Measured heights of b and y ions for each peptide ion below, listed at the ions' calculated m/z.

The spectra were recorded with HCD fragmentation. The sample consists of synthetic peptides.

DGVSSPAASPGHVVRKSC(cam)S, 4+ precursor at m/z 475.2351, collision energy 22
[106.0499, 2] y1
[173.0557, 4] b2
[272.1241, 9] b3
[359.1561, 1] b4
[376.1977, 5] y10^3
[405.2084, 4] y11^3
[428.8874, 1] y12^3
[484.9174, 100] y14^3
[513.9280, 15] y15^3
[515.2665, 1] y9^2
[542.9387, 9] y16^3
[563.7929, 18] y10^2
[575.9615, 1] y17^3
[607.3090, 10] y11^2
[614.2780, 2] b7
[642.8275, 14] y12^2
[678.3461, 6] y13^2
[685.3151, 1] b8
[726.8724, 15] y14^2

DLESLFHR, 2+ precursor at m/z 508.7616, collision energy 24
[175.1190, 20] y1
[229.1183, 78] b2
[312.1779, 21] y2
[330.1848, 9] y5^2
[358.1609, 23] b3
[394.7061, 48] y6^2
[445.1929, 11] b4
[451.2481, 28] y7^2
[459.2463, 50] y3
[558.2770, 4] b5
[572.3303, 27] y4
[659.3624, 100] y5
[705.3454, 3] b6
[788.4050, 98] y6
[842.4043, 7] b7

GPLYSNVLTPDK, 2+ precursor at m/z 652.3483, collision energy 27
[147.1128, 6] y1
[155.0815, 64] b2
[262.1397, 4] y2
[268.1656, 52] b3
[359.1925, 87] y3
[431.2289, 17] b4
[460.2402, 57] y4
[518.2609, 6] b5
[518.7691, 2] y9^2
[573.3243, 22] y5
[575.3112, 2] y10^2
[623.8375, 18] y11^2
[632.3038, 2] b6
[672.3926, 10] y6
[731.3723, 7] b7
[786.4356, 22] y7
[844.4564, 13] b8
[873.4677, 100] y8
[945.5040, 17] b9
[1036.5310, 99] y9
[1149.6150, 34] y10
[1157.5837, 2] b11

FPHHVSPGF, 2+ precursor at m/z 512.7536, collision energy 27
[166.0863, 16] y1
[223.1077, 4] y2
[245.1284, 5] b2
[320.1605, 100] y3
[353.1770, 5] b6^2
[382.1874, 5] b3
[390.6930, 6] y7^2
[401.7034, 9] b7^2
[407.1925, 22] y4
[430.2141, 16] b8^2
[439.2194, 17] y8^2
[519.2463, 7] b4
[618.3147, 17] b5
[643.3198, 3] y6
[705.3467, 50] b6
[780.3787, 9] y7
[859.4210, 12] b8
[877.4315, 7] y8

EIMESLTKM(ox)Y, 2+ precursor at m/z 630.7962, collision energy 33
[182.0812, 39] y1
[243.1339, 100] b2
[329.1166, 61] y2
[374.1744, 14] b3
[457.2115, 53] y3
[509.7328, 2] y8^2
[540.2592, 4] b9^2
[558.2592, 60] y4
[671.3433, 24] y5
[758.3753, 62] y6
[804.3808, 4] b7
[887.4179, 31] y7
[1018.4584, 36] y8

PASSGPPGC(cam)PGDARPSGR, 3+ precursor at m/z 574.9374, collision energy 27
[169.0972, 27] b2
[256.1292, 16] b3
[322.1854, 35] y6^2
[343.1612, 8] b4
[400.1827, 8] b5
[456.7359, 3] y9^2
[565.2620, 5] y11^2
[613.7884, 24] y12^2
[643.3634, 11] y6
[662.3148, 81] y13^2
[690.8255, 51] y14^2
[734.3415, 41] y15^2
[777.8575, 100] y16^2
[813.3761, 35] y17^2
[1080.4415, 5] b12

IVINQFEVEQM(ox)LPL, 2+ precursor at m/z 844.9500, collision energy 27
[213.1598, 7] b2
[229.1547, 100] y2
[326.2438, 2] b3
[342.2387, 6] y3
[440.2867, 1] b4
[489.2741, 1] y4
[568.3453, 4] b5
[715.4138, 3] b6
[844.4564, 8] b7
[845.4437, 5] y7
[943.5247, 7] b8
[1072.5674, 5] b9
[1200.6259, 5] b10
[1347.6613, 13] b11
[1460.7454, 5] b12